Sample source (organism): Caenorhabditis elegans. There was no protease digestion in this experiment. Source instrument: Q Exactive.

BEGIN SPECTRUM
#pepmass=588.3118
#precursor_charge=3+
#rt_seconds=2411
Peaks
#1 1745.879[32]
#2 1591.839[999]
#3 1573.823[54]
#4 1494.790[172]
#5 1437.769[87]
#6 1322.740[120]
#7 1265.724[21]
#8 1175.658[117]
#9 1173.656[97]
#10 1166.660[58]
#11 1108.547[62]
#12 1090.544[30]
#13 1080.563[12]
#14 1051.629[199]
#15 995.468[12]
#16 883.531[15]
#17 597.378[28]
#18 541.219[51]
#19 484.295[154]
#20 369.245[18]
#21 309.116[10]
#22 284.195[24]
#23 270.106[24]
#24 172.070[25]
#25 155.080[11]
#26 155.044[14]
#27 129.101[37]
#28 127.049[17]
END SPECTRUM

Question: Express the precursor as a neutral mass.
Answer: Neutral mass: 1761.914 Da; formula: (m/z − 1.00728) × 3.

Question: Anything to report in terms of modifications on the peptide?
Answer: Yes, the peptide is modified: amidation on the C-terminus.

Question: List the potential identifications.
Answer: GNPGDGVDPATGKLPGGRV-[-0.9840] [near certain]

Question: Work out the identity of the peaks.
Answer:
1591.839 → y17
1051.629 → y11
1494.790 → y16
484.295 → y5
1322.740 → y14
1437.769 → y15
1166.660 → y12
1573.823 → y17-H2O
541.219 → internal PGDGVD
597.378 → y6
172.070 → b2
270.106 → internal PGD
1265.724 → y13
155.044 → b2-NH3
155.080 → internal PG
309.116 → b4-NH3